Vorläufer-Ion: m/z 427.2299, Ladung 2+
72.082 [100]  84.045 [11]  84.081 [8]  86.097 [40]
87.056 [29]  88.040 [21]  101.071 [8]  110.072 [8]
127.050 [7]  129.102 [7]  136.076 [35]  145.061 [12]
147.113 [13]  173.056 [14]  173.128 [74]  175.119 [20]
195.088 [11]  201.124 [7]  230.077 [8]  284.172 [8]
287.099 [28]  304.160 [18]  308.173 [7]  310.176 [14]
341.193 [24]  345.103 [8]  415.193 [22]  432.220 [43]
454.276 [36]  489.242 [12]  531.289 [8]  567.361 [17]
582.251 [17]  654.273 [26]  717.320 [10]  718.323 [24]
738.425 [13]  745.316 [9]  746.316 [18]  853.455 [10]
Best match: DGNILGHK, 0.99
PTMs: none
Calculated monoisotopic mass: 852.4454 Da
Intensity explained: 37%
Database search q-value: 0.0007
Protein: Green fluorescent protein (GFP, P42212)
Protein positions: 133-140
Protein's organism: Aequorea victoria
Observed mass: 852.445 Da
Residues the ladder does not order: none
Explained peaks: imm. K-NH3 = 84.081, imm. L/I = 86.097, imm. N = 87.056, a1 = 88.040, imm. H = 110.072, y1-H2O = 129.102, a2 = 145.061, y1 = 147.113, b2 = 173.056, y2 = 284.172, b3 = 287.099, int. LGH = 308.173, y3 = 341.193, y4 = 454.276, y5 = 567.361, y7 = 738.425, prec = 853.455

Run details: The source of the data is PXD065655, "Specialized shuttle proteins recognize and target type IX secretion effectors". Taxon: Flavobacterium johnsoniae. Experimental condition: strain: CJ1827 (streptomycin-resistant derivative of ATCC 17061); material: cell lysate; medium: Casitone Yeast Extract (CYE); extract: anti-GFP co-immunoprecipitation after DSSO cross-linking. Proteolysis: trypsin. Spectra were acquired on Q Exactive Plus. Peaks come from MaxQuant's processed lists, in which most multiply charged fragments are given as 1+.